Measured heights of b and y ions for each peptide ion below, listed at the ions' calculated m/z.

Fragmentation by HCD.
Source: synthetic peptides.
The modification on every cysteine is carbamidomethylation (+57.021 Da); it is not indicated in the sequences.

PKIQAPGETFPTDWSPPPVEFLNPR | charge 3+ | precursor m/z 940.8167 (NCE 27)
175.119 -> 1 = y1
226.155 -> 2 = b2
272.172 -> 3 = y2
339.239 -> 1 = b3
386.215 -> 2 = y3
461.753 -> 1 = b9++
467.298 -> 2 = b4
486.269 -> 6 = y8++
499.299 -> 1 = y4
534.795 -> 30 = y9++
535.287 -> 15 = b10++
538.335 -> 9 = b5
583.322 -> 100 = y10++
583.814 -> 60 = b11++
626.838 -> 4 = y11++
634.338 -> 1 = b12++
635.388 -> 2 = b6
646.367 -> 3 = y5
691.851 -> 7 = b13++
692.409 -> 1 = b7
719.878 -> 1 = y12++
775.410 -> 3 = y6
777.391 -> 1 = y13++
784.891 -> 2 = b14++
821.452 -> 2 = b8
828.407 -> 7 = b15++
874.478 -> 1 = y7
876.441 -> 3 = y15++
876.933 -> 5 = b16++
922.499 -> 2 = b9
925.460 -> 1 = b17++
949.975 -> 1 = y16++
971.531 -> 11 = y8
1000.499 -> 1 = y17++
1023.520 -> 1 = b19++
1068.584 -> 23 = y9
1069.568 -> 20 = b10
1142.058 -> 1 = y20++
1161.576 -> 1 = b21++
1165.636 -> 42 = y10
1166.620 -> 26 = b11
1177.576 -> 1 = y21++
1252.668 -> 10 = y11
1267.668 -> 1 = b12
1275.139 -> 1 = b23++
1382.695 -> 3 = b13
1438.748 -> 2 = y12
1553.775 -> 1 = y13
1568.774 -> 2 = b14
1654.822 -> 1 = y14
1655.806 -> 11 = b15
1751.875 -> 1 = y15
1752.859 -> 1 = b16

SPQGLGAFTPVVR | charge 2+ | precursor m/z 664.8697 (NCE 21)
175.119 -> 8 = y1
185.092 -> 7 = b2
274.187 -> 3 = y2
313.151 -> 6 = b3
370.172 -> 17 = b4
470.309 -> 23 = y4
483.256 -> 62 = b5
540.278 -> 11 = b6
571.356 -> 22 = y5
572.827 -> 37 = y11++
611.315 -> 21 = b7
621.354 -> 26 = y12++
718.425 -> 35 = y6
758.383 -> 10 = b8
789.462 -> 21 = y7
846.483 -> 100 = y8
859.431 -> 11 = b9
959.567 -> 13 = y9
1016.589 -> 29 = y10
1144.647 -> 10 = y11
1154.620 -> 4 = b12

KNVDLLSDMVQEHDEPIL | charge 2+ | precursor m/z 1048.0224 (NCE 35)
132.102 -> 6 = y1
243.145 -> 54 = b2
245.186 -> 33 = y2
342.214 -> 43 = b3
342.239 -> 46 = y3
457.241 -> 100 = b4
471.281 -> 11 = y4
570.325 -> 61 = b5
683.409 -> 43 = b6
723.367 -> 61 = y6
812.885 -> 36 = b14++
852.410 -> 16 = y7
877.407 -> 21 = b15++
877.419 -> 21 = y15++
885.468 -> 27 = b8
925.933 -> 13 = b16++
980.468 -> 10 = y8
982.475 -> 6 = b17++
1016.508 -> 17 = b9
1079.537 -> 12 = y9
1115.577 -> 17 = b10
1210.577 -> 9 = y10
1412.636 -> 11 = y12

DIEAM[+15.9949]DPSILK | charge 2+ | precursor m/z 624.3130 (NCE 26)
147.113 -> 18 = y1
229.118 -> 70 = b2
260.197 -> 26 = y2
358.161 -> 34 = b3
373.281 -> 4 = y3
410.218 -> 9 = y7++
429.198 -> 17 = b4
445.736 -> 6 = y8++
460.313 -> 2 = y4
510.258 -> 24 = y9++
557.366 -> 54 = y5
566.800 -> 5 = y10++
576.233 -> 5 = b5
672.393 -> 33 = y6
691.260 -> 6 = b6
819.428 -> 45 = y7
875.345 -> 1 = b8
890.465 -> 89 = y8
988.429 -> 6 = b9
1019.508 -> 100 = y9
1101.513 -> 4 = b10

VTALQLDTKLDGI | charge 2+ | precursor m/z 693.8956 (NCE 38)
132.102 -> 33 = y1
189.123 -> 41 = y2
201.123 -> 100 = b2
272.160 -> 84 = b3
304.150 -> 14 = y3
385.245 -> 36 = b4
417.234 -> 12 = y4
513.303 -> 14 = b5
545.329 -> 87 = y5
626.387 -> 6 = b6
646.377 -> 96 = y6
741.414 -> 2 = b7
761.404 -> 69 = y7
874.488 -> 67 = y8
1002.547 -> 20 = y9
1083.641 -> 4 = b10
1115.631 -> 10 = y10
1186.668 -> 8 = y11
1198.668 -> 4 = b11
1287.715 -> 3 = y12

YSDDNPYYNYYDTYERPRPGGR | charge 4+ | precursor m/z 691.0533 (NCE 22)
175.119 -> 1 = y1
251.103 -> 25 = b2
265.828 -> 1 = y7+++
366.130 -> 5 = b3
396.879 -> 3 = y10+++
398.238 -> 1 = y7++
481.157 -> 11 = b4
489.576 -> 1 = y12+++
543.930 -> 1 = y13+++
581.945 -> 4 = y14+++
594.815 -> 2 = y10++
595.199 -> 14 = b5
636.299 -> 9 = y15+++
723.005 -> 100 = y17+++
733.860 -> 1 = y12++
761.019 -> 28 = y18+++
799.361 -> 18 = y19+++
815.392 -> 2 = y13++
837.703 -> 73 = y20+++
866.714 -> 50 = y21+++

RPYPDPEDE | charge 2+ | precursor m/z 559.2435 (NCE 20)
148.060 -> 33 = y1
254.161 -> 48 = b2
263.087 -> 90 = y2
315.156 -> 1 = b5++
363.682 -> 6 = b6++
392.130 -> 2 = y3
417.224 -> 26 = b3
428.203 -> 11 = b7++
485.717 -> 57 = b8++
489.183 -> 44 = y4
514.277 -> 3 = b4
604.210 -> 2 = y5
629.304 -> 79 = b5
701.262 -> 16 = y6
726.357 -> 6 = b6
855.400 -> 100 = b7
864.326 -> 28 = y7
970.427 -> 46 = b8

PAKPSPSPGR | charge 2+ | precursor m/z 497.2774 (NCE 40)
169.097 -> 23 = b2
175.119 -> 31 = y1
257.143 -> 4 = y5++
297.192 -> 6 = b3
329.193 -> 6 = y3
349.185 -> 8 = y7++
413.233 -> 6 = y8++
513.278 -> 17 = y5
600.310 -> 11 = y6
697.363 -> 100 = y7
825.458 -> 4 = y8
896.495 -> 4 = y9

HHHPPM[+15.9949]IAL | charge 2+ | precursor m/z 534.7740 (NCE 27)
132.102 -> 15 = y1
203.139 -> 10 = y2
275.125 -> 27 = b2
377.166 -> 53 = b6++
412.184 -> 38 = b3
433.708 -> 91 = b7++
469.227 -> 100 = b8++
657.364 -> 38 = y6
753.325 -> 9 = b6

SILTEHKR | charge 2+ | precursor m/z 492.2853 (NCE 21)
175.119 -> 19 = y1
201.123 -> 43 = b2
303.214 -> 7 = y2
314.207 -> 11 = b3
335.685 -> 8 = y5++
392.227 -> 100 = y6++
415.255 -> 4 = b4
440.273 -> 16 = y3
448.769 -> 6 = y7++
544.298 -> 3 = b5
569.315 -> 15 = y4
670.363 -> 54 = y5
681.357 -> 7 = b6
783.447 -> 68 = y6
809.452 -> 18 = b7